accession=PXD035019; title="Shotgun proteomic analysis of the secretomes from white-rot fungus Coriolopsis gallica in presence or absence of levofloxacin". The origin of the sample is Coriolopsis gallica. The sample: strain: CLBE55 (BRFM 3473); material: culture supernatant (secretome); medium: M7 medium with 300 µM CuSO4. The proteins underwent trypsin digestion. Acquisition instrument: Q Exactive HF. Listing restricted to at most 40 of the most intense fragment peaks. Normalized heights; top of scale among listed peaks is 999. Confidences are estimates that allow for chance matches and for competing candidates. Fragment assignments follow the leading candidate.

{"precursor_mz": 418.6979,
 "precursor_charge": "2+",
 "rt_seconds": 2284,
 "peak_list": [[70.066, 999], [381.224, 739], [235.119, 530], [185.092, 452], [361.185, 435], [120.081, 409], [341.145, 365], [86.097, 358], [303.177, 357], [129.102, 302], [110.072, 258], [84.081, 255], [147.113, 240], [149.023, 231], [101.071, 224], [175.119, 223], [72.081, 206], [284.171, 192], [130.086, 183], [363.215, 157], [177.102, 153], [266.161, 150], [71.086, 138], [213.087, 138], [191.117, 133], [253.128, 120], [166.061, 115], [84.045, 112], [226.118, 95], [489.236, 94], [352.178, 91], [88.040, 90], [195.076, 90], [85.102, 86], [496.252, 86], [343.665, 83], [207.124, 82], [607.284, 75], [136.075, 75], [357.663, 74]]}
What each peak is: imm(P) (70.066), y3 (381.224), int. PH (235.119), a2 (185.092), y6++ (361.185), b3 (341.145), y1-H2O (129.102), imm(H) (110.072), imm(K-NH3) (84.081), y1 (147.113), imm(Q) (101.071), y2 (284.171), y1-NH3 (130.086), y3-H2O (363.215), y2-H2O (266.161), b2 (213.087), imm(Q-NH3) (84.045), int. PQ (226.118), y6-H2O++ (352.178), a1 (88.040), b2-H2O (195.076), y4 (496.252), int. PH-CO (207.124), y5-NH3 (607.284)
Suggested sequence: DPQDPHK
Certainty: 0.99
Modifications: none; Elemental formula: C35H53N11O13; Bonds covered: 6 of 6; Neutral mass: 835.381 Da; Order not fixed by the main ion series: none